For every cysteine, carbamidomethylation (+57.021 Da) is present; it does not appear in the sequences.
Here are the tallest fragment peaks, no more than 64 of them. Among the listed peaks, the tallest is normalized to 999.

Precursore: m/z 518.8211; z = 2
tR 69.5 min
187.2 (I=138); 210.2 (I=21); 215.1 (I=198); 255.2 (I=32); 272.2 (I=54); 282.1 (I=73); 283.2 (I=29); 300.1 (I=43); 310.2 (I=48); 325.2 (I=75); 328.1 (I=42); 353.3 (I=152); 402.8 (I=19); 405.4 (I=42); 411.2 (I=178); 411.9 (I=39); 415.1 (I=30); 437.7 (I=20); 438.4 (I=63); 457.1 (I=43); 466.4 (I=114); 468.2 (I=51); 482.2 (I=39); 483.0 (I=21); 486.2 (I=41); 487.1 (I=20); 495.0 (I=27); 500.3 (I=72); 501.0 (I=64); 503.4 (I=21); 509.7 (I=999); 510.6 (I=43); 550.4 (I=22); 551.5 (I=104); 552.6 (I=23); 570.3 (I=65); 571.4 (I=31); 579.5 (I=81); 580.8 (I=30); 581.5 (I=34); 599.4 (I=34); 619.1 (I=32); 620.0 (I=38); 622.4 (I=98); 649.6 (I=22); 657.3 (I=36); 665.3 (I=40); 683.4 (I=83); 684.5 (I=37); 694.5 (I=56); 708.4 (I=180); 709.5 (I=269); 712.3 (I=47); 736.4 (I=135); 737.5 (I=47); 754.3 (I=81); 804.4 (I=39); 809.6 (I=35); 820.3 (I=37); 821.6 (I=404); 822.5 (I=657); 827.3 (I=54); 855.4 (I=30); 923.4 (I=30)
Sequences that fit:
- LTLSALLDGK(+6), probability 0.70
- LTLSALIDGK(+6), probability 0.30
The I/L forms fit the peaks equally well.
Precursor neutral mass: 1035.628 Da
Matched peaks (best match):
187.2	a2
210.2	y2
215.1	b2
310.2	b3-H2O
325.2	y3
438.4	y4
509.7	parent-H2O²⁺
551.5	y5
552.6	y5+i
581.5	b6-H2O
599.4	b6
622.4	y6
694.5	b7-H2O
709.5	y7
809.6	b8-H2O
822.5	y8

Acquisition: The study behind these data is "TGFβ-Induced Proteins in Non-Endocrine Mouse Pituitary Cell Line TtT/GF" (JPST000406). Derived from Mus musculus. Experimental condition: strain: TtT/GF; material: cultured cells; silac mix: vehicle (light) and TGFβ (heavy); fraction: fraction 10. Peptides were generated by digestion with trypsin. Instrument for these spectra: LTQ Orbitrap. Fragment m/z values are accurate only to about 0.5.